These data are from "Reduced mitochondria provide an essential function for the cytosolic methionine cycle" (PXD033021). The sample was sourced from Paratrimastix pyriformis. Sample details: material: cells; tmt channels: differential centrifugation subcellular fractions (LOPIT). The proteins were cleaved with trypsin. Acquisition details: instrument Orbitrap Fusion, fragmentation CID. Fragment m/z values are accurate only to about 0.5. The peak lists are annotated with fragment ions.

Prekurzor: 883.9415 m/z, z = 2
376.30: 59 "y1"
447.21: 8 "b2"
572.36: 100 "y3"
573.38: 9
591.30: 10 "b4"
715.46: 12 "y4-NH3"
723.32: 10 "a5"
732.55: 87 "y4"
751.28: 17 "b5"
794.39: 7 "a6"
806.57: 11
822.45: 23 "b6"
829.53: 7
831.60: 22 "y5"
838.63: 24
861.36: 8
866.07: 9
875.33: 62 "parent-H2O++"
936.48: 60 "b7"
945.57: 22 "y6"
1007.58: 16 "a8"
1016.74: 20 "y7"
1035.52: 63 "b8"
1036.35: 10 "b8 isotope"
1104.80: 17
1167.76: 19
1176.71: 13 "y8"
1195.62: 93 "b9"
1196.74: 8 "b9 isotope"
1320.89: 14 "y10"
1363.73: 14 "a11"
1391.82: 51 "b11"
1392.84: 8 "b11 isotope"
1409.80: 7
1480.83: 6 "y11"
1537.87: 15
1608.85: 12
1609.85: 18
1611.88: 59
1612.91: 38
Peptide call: [TMT6plex]-GC[Carbamidomethyl]GSC[Carbamidomethyl]ANVC[Carbamidomethyl]PVK[TMT6plex] [very strong, 99%]
Molecular formula: C66[13C]8H125N19[15N]2O22S3
Monoisotopic mass: 1765.8679 Da
Precursor mass error: +0.3 ppm
Explained intensity: 76%
Backbone bonds with an ion: 9 of 11
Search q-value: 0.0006
Precursor neutral mass: 1765.868 Da
Specificity: one end was not made by the enzyme